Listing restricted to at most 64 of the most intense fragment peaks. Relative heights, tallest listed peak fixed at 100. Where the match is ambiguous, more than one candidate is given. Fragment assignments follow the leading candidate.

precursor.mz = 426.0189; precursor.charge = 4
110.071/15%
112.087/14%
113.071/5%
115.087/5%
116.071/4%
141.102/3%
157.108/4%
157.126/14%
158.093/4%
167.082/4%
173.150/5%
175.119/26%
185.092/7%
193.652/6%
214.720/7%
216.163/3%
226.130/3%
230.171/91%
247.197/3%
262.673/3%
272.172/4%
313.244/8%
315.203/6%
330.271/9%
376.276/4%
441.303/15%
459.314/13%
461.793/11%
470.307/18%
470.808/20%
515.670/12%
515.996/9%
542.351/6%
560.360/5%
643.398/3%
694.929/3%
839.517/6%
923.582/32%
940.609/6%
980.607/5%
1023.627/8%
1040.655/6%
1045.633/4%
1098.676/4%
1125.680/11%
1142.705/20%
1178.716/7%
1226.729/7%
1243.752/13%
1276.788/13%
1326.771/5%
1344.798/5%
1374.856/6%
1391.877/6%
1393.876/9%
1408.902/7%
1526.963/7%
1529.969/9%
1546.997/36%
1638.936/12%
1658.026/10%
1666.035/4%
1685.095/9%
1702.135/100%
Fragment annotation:
ion	m/z
y1 +R	175.12
y2 +P	272.17
y6^2	470.31
y7 +T	1040.66
b2 +K(tmt)T	459.31
b3 +T	560.36
y1-H2O	157.11
y1-NH3	158.09
y6-NH3^2	461.79
y7-NH3	1023.63
y10-NH3	1326.77
b2-H2O	441.30
b3-H2O	542.35
b4-H2O	643.40
a1	330.27
imm R-NH3	112.09
intact tag	230.17
y6^2 isotope	470.81
Assignment: K(tmt)TTTTPGRK(tmt)PR (50%) or (tmt)-KTTTTPGRK(tmt)PR (45%)
Protein: High mobility group protein HMG-I/HMG-Y (HMGA1, P17096); Organism: Homo sapiens

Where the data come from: organism=Homo sapiens. Protease for the digest: trypsin. Acquisition was done on Q Exactive HF-X. Where isotope peaks gave a fragment's charge, it was converted to its singly charged m/z.